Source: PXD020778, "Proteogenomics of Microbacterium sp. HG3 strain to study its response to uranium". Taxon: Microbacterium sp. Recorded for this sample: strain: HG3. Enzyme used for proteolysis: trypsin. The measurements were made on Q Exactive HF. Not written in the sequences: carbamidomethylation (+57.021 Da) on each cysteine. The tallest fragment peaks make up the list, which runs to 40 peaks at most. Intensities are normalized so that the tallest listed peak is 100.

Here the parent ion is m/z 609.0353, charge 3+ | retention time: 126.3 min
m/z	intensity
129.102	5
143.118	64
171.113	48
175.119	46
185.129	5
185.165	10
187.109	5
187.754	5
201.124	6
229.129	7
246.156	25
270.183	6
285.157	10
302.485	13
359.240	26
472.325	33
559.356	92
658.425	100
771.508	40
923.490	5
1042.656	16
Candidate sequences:
1. AVVGQAGTVTGLLVSLLAR, probability 99%
Modifications: none
Formula: C81H145N23O24
Calculated monoisotopic mass: 1824.0833 Da
Error: +0.4 ppm
Observed mass: 1824.084 Da
Order taken from the database: A1-V2, G4-V9, T10-L12
Peak assignments: a2 at 143.118, b2 at 171.113, y1 at 175.119, int(LA) at 185.129, int(VS) at 187.109, int(TV) at 201.124, y2-NH3 at 229.129, y2 at 246.156, b3 at 270.183, int(VGQ) at 285.157, y3 at 359.240, y4 at 472.325, y5 at 559.356, y6 at 658.425, y7 at 771.508, b11-H2O at 923.490, y10 at 1042.656